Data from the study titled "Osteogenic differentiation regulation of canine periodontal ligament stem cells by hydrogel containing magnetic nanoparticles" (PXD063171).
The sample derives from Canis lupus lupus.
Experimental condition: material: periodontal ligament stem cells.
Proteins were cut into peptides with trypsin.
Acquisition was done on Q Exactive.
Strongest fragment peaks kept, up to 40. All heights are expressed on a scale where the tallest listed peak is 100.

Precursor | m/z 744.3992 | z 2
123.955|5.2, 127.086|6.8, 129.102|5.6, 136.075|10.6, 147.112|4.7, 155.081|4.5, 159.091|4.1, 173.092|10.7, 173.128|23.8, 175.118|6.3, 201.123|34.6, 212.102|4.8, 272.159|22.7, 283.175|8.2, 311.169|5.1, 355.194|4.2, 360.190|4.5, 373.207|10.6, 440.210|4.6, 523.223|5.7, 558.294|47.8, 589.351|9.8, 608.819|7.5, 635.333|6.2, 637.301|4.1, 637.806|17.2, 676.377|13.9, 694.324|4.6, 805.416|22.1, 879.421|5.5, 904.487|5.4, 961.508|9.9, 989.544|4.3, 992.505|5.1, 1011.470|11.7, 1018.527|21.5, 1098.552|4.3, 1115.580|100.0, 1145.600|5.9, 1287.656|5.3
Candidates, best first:
#1 SLATPGGVESPAVFR, probability 99%
Mods: none
Formula: C66H106N18O21
Calculated monoisotopic mass: 1486.7780 Da
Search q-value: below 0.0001
Organism: Canis lupus
Residues the ladder does not order: S1-L2, S10-F14
Annotated peaks:
123.955|5.2 [unassigned], 127.086|6.8 [int(PG-CO)], 129.102|5.6 [unassigned], 136.075|10.6 [unassigned], 147.112|4.7 [unassigned], 155.081|4.5 [int(PG)], 159.091|4.1 [unassigned], 173.092|10.7 [int(AT)], 173.128|23.8 [a2+], 175.118|6.3 [y1+], 201.123|34.6 [b2+], 212.102|4.8 [int(PGG)], 272.159|22.7 [b3+], 283.175|8.2 [unassigned], 311.169|5.1 [int(PGGV)], 355.194|4.2 [b4-H2O+], 360.190|4.5 [unassigned], 373.207|10.6 [b4+], 440.210|4.6 [int(PGGVE)], 523.223|5.7 [unassigned], 558.294|47.8 [y11++], 589.351|9.8 [unassigned], 608.819|7.5 [y12++], 635.333|6.2 [y13-H2O++], 637.301|4.1 [unassigned], 637.806|17.2 [unassigned], 676.377|13.9 [y6+], 694.324|4.6 [unassigned], 805.416|22.1 [y7+], 879.421|5.5 [unassigned], 904.487|5.4 [y8+], 961.508|9.9 [y9+], 989.544|4.3 [unassigned], 992.505|5.1 [unassigned], 1011.470|11.7 [unassigned], 1018.527|21.5 [y10+], 1098.552|4.3 [y11-NH3+], 1115.580|100.0 [y11+], 1145.600|5.9 [unassigned], 1287.656|5.3 [y13+]